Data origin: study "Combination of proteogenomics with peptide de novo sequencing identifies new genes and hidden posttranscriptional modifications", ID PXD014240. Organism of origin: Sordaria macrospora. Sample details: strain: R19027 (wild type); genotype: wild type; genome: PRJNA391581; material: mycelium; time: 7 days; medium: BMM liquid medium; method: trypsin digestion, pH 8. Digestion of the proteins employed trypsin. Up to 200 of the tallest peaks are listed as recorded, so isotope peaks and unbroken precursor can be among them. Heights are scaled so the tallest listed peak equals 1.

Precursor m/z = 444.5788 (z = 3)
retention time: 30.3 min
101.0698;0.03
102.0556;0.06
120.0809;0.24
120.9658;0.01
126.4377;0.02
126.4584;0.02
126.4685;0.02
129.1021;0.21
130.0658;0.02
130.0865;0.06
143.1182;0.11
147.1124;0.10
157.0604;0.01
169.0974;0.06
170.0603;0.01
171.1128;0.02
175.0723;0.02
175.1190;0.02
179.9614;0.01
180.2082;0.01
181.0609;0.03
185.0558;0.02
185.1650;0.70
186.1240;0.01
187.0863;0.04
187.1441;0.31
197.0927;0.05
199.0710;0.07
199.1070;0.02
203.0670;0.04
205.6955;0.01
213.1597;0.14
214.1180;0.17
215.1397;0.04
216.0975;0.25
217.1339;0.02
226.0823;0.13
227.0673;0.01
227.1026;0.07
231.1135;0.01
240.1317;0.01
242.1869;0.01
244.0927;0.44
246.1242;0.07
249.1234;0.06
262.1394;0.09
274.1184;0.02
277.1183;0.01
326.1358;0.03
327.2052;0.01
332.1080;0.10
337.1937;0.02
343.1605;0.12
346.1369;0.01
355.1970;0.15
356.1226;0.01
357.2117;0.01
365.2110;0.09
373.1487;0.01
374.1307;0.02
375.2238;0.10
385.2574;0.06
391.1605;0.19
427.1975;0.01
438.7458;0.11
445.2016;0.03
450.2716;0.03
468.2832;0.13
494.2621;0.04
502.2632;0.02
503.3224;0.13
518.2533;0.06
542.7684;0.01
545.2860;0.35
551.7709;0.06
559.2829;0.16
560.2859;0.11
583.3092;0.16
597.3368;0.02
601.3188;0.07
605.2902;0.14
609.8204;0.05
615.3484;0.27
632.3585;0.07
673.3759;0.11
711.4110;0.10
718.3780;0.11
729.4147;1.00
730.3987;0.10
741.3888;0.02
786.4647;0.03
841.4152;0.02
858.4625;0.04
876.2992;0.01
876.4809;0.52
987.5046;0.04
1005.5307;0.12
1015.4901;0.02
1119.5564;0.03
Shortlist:
* IVNEFPEKLDK, probability 0.99
Modified residues: none | Precursor error: +1.0 ppm | Share of listed intensity explained: 67% | Bond coverage: 10 of 10 | Protein: EKC/KEOPS complex subunit BUD32 (SMACR_07583, A0A8S8ZHZ3) | Organism: Sordaria macrospora | Measured neutral mass: 1330.715 Da | Order not fixed by the main ion series: none
Peak identities: 147.1124 [y1+] | 262.1394 [y2+] | 375.2238 [y3+] | 503.3224 [y4+] | 632.3585 [y5+] | 729.4147 [y6+] | 365.2110 [y6++] | 876.4809 [y7+] | 438.7458 [y7++] | 1005.5307 [y8+] | 1119.5564 [y9+] | 609.8204 [y10++] | 213.1597 [b2+] | 327.2052 [b3+] | 129.1021 [y1-H2O+] | 130.0865 [y1-NH3+] | 357.2117 [y3-H2O+] | 711.4110 [y6-H2O+] | 858.4625 [y7-H2O+] | 987.5046 [y8-H2O+] | 494.2621 [y8-H2O++] | 551.7709 [y9-NH3++] | 185.1650 [a2+] | 186.1240 [VN-CO internal] | 199.1070 [PE-CO internal] | 214.1180 [VN internal] | 216.0975 [NE-CO internal] | 226.0823 [NE-H2O internal] | 227.1026 [PE internal] | 242.1869 [KL internal] | 244.0927 [NE internal] | 249.1234 [EF-CO internal] | 277.1183 [EF internal] | 343.1605 [VNE internal] | 355.1970 [PEK internal] | 373.1487 [NEF-H2O internal] | 391.1605 [NEF internal] | 468.2832 [PEKL internal] | 502.2632 [FPEK internal] | 583.3092 [PEKLD internal] | 102.0556 [Imm-E] | 120.0809 [Imm-F]